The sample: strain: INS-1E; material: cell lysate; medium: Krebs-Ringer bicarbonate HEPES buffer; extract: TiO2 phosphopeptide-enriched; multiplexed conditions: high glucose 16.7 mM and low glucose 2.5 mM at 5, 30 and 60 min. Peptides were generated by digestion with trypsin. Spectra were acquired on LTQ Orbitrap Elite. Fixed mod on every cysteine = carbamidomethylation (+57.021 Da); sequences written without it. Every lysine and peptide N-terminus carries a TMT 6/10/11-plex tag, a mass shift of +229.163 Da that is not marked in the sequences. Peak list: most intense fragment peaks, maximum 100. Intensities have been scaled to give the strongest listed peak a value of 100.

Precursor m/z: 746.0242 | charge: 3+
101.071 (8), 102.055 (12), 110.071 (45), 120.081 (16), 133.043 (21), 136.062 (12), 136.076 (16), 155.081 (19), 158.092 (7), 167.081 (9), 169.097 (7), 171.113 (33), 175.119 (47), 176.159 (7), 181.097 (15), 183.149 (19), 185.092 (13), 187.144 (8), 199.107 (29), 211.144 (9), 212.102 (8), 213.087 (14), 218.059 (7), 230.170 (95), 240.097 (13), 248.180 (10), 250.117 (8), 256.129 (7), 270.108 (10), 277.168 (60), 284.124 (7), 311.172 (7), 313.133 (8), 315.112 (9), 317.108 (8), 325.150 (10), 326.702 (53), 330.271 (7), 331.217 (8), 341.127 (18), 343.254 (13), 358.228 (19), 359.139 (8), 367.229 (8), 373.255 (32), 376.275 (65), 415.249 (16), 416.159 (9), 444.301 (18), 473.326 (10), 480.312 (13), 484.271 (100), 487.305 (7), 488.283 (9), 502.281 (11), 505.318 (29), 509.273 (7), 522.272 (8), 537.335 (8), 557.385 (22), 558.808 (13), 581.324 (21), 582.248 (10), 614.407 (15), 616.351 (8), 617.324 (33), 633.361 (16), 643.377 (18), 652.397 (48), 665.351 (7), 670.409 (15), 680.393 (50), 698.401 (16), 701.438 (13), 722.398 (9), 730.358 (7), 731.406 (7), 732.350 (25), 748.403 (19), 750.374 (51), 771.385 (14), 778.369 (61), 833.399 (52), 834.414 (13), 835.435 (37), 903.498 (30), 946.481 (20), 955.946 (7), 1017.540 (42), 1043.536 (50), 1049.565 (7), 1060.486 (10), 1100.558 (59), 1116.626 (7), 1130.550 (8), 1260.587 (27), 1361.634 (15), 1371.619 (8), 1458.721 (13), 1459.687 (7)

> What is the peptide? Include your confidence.
QGS(+79.97)PVPTCGPLTDEDVVR (confidence 99%)

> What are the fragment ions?
101.071 Q immonium | 102.055 E immonium | 133.043 C(cam) immonium | 158.092 y1-NH3 | 175.119 y1 | 230.170 cleaved tag | 315.112 internal CGP | 341.127 internal PTC-H2O | 358.228 b1 | 359.139 internal PTC | 373.255 y3 | 415.249 b2 | 416.159 internal PTCG | 484.271 b3-H3PO4 | 488.283 y4 | 522.272 y9++ | 581.324 b4-H3PO4 | 582.248 b3 | 617.324 y5 | 680.393 b5-H3PO4 | 732.350 y6 | 750.374 a5 | 778.369 b5 | 833.399 y7 | 946.481 y8 | 1043.536 y9 | 1100.558 y10 | 1260.587 y11 | 1361.634 y12

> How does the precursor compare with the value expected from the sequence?
The theoretical value, m/z 746.0221, yields a relative error of +2.8 ppm.

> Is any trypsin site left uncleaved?
None present.

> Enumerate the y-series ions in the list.
y1, y3, y4, y5, y6, y7, y8, y9, y10, y11 and y12.

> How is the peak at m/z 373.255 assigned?
Peak m/z 373.255 -> y3: the last 3 residues (VVR), charge 1+.